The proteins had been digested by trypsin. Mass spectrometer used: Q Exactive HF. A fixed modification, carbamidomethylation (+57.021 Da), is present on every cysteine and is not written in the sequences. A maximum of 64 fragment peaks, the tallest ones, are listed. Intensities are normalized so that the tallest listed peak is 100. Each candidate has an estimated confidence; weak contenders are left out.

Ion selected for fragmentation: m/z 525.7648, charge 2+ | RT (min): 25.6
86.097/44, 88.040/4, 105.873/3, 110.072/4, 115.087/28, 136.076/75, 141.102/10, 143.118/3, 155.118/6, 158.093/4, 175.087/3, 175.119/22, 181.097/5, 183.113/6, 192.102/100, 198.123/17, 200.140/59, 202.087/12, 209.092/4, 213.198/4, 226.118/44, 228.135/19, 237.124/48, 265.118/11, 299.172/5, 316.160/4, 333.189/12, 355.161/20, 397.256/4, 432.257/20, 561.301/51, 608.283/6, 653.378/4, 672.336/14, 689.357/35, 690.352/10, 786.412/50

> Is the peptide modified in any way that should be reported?
No, none to report.

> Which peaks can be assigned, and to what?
{"immonium Y": 136.076, "y1-NH3": 158.093, "y1": 175.119, "int PQ-CO": 198.123, "int PQ": 226.118, "a2": 237.124, "b2": 265.118, "y3-NH3": 316.160, "y3": 333.189, "int PQE": 355.161, "y4": 432.257, "y5": 561.301, "y6-NH3": 672.336, "y6": 689.357, "y7": 786.412}

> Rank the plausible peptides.
YTPQEVSAR [99%]

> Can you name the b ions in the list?
b2.